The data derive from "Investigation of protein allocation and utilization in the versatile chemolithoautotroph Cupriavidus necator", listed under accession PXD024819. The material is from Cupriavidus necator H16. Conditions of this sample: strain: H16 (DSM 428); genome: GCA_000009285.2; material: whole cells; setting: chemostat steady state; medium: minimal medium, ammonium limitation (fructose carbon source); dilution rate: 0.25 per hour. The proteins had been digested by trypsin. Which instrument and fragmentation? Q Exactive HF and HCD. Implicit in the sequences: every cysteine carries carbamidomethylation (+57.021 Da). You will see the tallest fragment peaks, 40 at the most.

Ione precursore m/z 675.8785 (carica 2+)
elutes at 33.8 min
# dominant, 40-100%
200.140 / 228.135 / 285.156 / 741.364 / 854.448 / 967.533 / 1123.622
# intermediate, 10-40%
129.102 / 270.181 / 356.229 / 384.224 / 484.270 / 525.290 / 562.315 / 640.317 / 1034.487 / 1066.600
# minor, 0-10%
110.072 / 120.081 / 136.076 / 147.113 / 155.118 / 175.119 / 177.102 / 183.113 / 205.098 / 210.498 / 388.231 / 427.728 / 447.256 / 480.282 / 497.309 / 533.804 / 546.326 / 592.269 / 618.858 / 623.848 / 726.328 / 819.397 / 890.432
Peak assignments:
mz,ion
175.119,y1 +R
388.231,y3 +NV
525.290,y4 +H
640.317,y5 +D
741.364,y6 +T
854.448,y7 +I
427.728,y7(2+)
967.533,y8 +L
484.270,y8(2+)
1066.600,y9 +V
533.804,y9(2+)
1123.622,y10 +G
562.315,y10(2+)
618.858,y11(2+) +I
228.135,b2 +NI
285.156,b3 +G
384.224,b4 +V
497.309,b5 +L
480.282,b5-NH3
200.140,a2
356.229,a4
270.181,internal IGV
110.072,H immonium
Best match: NIGVLITDHNVR
Probability correct: 99%
Other candidates: none in contention
Modifications: none
Molecular formula: C58H99N19O18
Monoisotopic mass: 1349.7415 Da
Bond coverage: 10 of 11
Stretches of unproven order: N10-V11